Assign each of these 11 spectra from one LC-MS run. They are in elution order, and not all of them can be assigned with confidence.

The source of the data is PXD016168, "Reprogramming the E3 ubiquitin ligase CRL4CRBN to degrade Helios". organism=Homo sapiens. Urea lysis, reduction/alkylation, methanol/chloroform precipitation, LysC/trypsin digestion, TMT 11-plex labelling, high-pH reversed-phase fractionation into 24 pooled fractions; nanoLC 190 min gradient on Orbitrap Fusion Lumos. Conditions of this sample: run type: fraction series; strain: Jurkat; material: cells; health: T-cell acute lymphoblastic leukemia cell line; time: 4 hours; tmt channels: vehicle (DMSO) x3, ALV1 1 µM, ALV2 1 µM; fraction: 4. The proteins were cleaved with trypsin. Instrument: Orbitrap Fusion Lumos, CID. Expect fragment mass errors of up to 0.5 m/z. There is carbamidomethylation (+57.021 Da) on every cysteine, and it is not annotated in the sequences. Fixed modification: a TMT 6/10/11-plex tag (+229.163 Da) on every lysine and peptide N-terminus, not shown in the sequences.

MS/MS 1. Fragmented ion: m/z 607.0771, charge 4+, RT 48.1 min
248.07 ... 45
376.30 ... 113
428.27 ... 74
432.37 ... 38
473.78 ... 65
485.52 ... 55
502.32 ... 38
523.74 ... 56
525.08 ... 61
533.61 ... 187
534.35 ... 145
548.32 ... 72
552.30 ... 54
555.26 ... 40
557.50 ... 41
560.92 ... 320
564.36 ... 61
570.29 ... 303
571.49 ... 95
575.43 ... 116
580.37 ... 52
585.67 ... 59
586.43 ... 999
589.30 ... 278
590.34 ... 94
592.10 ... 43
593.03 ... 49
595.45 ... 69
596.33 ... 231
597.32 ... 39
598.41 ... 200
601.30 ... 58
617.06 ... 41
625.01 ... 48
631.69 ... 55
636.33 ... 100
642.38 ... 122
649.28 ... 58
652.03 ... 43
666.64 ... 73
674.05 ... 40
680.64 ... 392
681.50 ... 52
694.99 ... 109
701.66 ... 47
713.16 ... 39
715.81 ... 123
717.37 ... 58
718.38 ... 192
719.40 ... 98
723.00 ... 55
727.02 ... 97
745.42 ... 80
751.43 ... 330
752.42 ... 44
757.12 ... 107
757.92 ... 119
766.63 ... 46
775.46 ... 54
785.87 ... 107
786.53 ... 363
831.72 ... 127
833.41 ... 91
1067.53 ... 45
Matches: none found

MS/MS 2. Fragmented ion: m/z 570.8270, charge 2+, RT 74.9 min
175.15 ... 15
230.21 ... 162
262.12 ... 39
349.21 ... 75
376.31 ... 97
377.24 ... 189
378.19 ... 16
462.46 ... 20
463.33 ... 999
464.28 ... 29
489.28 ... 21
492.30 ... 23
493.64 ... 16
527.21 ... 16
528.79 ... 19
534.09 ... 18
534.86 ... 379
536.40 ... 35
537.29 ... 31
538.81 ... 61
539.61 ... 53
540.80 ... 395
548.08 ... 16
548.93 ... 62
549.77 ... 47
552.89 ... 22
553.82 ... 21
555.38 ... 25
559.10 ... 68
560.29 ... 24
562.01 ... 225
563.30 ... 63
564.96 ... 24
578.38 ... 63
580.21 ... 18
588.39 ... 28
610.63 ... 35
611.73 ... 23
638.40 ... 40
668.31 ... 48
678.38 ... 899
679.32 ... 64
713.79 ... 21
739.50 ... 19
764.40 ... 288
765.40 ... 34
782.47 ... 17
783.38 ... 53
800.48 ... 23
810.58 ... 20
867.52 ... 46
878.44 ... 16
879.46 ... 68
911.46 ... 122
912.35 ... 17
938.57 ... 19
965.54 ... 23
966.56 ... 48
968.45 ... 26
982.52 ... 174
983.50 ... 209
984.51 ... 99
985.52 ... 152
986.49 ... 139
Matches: unknown

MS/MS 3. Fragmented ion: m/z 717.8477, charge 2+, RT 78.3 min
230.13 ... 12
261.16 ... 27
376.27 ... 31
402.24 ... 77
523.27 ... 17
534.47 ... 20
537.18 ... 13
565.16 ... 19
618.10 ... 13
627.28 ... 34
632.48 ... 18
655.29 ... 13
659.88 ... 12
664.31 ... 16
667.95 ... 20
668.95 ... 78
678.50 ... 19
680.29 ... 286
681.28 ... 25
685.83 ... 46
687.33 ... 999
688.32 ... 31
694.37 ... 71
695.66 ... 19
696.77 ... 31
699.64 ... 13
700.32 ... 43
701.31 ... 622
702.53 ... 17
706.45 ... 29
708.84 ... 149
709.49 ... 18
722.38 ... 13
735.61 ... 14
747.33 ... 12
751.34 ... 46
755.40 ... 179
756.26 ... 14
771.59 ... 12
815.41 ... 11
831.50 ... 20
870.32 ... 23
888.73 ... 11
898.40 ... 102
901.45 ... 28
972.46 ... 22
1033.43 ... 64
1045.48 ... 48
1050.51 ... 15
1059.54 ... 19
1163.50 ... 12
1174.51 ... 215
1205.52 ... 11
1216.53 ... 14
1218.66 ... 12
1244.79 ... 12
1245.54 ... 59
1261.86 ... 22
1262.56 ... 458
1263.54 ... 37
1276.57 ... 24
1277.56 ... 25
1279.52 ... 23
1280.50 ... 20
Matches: no reliable match

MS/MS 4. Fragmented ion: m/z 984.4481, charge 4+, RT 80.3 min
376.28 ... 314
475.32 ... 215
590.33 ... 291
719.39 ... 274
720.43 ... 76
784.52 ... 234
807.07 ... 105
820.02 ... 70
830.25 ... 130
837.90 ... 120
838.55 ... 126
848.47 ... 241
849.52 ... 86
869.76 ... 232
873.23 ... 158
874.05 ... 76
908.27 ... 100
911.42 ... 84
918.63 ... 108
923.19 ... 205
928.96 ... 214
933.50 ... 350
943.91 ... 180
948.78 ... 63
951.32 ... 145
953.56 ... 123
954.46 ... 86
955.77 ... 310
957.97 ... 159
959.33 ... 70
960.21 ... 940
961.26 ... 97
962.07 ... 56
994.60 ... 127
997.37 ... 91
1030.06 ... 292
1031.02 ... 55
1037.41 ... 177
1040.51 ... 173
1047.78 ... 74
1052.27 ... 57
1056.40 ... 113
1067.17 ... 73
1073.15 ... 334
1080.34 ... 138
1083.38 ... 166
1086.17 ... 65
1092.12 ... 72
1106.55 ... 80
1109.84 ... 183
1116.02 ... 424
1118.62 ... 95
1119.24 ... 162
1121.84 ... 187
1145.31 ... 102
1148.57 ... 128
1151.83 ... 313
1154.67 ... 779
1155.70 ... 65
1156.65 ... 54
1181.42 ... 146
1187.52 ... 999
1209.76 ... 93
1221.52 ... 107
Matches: unassigned

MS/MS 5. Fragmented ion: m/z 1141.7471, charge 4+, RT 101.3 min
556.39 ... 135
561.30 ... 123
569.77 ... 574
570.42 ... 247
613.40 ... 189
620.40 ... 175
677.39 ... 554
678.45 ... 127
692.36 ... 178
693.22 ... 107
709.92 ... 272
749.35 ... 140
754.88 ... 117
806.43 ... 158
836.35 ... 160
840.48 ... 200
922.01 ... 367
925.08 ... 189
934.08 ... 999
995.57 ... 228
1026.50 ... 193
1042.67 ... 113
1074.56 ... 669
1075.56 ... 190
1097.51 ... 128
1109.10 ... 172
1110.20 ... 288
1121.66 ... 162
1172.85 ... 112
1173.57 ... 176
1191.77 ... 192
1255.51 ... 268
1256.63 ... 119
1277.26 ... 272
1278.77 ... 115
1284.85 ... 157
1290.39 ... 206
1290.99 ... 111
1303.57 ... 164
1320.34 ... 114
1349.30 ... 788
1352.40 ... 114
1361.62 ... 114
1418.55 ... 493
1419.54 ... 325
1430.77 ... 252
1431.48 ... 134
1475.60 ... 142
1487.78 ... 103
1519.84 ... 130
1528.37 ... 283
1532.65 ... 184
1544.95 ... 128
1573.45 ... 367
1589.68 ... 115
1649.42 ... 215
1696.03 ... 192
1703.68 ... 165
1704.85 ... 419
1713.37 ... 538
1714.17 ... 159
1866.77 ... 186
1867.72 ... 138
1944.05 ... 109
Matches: unidentified

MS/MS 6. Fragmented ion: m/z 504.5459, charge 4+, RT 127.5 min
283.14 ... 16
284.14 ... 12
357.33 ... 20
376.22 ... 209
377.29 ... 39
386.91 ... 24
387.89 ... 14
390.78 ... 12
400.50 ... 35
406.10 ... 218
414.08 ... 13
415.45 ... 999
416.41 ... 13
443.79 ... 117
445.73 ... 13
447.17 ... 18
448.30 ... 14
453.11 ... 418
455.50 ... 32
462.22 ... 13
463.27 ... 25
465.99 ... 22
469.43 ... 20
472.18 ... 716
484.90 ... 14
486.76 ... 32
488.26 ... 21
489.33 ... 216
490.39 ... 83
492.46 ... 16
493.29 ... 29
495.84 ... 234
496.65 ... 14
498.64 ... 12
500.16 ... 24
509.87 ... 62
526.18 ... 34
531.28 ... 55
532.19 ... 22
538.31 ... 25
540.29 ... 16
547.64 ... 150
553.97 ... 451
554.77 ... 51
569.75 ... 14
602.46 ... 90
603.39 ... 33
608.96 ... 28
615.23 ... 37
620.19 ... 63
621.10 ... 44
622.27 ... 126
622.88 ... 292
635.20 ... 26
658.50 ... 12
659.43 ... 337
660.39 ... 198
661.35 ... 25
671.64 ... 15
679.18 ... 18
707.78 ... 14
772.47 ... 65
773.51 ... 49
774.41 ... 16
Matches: no reliable match

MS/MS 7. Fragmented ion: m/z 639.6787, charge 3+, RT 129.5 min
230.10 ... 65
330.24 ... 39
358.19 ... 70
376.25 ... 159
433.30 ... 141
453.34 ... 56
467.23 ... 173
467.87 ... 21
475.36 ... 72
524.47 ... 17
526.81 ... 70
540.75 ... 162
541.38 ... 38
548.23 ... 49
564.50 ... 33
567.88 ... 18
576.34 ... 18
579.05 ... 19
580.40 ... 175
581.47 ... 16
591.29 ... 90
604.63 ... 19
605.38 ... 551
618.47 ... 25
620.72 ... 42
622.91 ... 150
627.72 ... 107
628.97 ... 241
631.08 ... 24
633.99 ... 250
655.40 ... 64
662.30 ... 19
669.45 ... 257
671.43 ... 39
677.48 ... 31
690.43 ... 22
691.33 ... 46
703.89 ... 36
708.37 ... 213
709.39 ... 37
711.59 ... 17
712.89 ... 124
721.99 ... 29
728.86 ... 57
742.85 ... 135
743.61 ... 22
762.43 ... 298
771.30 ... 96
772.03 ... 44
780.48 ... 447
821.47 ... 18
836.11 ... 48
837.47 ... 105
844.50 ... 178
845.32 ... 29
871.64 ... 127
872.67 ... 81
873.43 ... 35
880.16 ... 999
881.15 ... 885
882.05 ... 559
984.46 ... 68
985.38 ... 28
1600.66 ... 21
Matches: none found

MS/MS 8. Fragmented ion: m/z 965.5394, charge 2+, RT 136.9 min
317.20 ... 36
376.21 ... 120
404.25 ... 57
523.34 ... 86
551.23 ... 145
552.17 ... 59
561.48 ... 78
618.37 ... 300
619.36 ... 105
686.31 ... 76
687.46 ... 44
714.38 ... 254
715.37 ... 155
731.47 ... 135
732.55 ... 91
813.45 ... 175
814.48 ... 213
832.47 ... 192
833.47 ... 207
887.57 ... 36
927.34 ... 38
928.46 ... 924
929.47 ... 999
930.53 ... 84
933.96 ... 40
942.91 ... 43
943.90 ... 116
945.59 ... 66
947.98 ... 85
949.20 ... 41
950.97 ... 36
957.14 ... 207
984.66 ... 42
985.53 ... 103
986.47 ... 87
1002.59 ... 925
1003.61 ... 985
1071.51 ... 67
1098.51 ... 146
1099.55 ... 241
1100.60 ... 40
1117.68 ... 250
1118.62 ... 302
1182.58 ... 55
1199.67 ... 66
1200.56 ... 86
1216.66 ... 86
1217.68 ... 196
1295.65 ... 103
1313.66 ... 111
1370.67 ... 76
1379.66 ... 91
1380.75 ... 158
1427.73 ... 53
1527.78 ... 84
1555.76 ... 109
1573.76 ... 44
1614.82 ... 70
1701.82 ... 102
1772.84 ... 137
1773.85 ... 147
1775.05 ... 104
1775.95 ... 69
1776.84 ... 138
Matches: not identified

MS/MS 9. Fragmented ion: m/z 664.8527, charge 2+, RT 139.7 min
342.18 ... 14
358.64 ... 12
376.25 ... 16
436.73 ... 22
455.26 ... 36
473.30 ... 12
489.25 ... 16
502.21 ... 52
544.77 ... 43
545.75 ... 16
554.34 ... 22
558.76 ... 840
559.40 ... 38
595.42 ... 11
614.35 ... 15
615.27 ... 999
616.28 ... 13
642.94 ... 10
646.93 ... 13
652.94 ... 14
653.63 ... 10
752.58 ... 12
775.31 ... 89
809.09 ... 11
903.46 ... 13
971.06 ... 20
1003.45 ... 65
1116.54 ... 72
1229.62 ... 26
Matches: no reliable match

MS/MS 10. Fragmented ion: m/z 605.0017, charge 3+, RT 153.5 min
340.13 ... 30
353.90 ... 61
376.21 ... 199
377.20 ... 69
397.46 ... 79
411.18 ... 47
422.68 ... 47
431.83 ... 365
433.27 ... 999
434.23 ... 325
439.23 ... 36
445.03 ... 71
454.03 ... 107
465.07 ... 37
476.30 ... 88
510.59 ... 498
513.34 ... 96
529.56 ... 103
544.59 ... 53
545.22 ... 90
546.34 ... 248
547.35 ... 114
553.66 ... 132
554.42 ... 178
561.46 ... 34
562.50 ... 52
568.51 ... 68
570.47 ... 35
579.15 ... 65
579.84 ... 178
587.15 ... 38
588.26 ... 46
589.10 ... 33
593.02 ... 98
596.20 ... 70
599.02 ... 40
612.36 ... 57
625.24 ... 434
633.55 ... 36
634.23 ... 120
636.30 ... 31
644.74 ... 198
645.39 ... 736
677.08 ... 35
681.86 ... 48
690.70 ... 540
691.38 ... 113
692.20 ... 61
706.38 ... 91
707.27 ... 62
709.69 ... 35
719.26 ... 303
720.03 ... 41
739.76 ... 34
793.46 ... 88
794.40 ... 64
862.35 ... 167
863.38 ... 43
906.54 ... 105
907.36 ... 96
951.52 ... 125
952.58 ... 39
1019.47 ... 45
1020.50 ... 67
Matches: unknown

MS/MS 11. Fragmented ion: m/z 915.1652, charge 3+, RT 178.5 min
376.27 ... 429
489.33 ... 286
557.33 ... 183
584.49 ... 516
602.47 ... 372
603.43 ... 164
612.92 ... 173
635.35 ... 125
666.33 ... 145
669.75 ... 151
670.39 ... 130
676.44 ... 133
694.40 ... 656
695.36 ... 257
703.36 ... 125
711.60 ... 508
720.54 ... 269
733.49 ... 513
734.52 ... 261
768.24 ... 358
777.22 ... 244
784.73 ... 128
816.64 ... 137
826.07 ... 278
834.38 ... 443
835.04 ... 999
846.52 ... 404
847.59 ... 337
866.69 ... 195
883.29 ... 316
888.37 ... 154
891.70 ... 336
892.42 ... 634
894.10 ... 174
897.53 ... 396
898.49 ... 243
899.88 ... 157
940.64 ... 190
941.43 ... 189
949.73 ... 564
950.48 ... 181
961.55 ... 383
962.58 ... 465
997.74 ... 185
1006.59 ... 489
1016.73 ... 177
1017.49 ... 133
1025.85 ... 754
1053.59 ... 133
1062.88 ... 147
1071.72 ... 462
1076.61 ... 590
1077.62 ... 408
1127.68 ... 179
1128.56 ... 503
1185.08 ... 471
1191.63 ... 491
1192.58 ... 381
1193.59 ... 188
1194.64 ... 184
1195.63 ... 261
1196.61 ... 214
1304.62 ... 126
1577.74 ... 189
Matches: not identified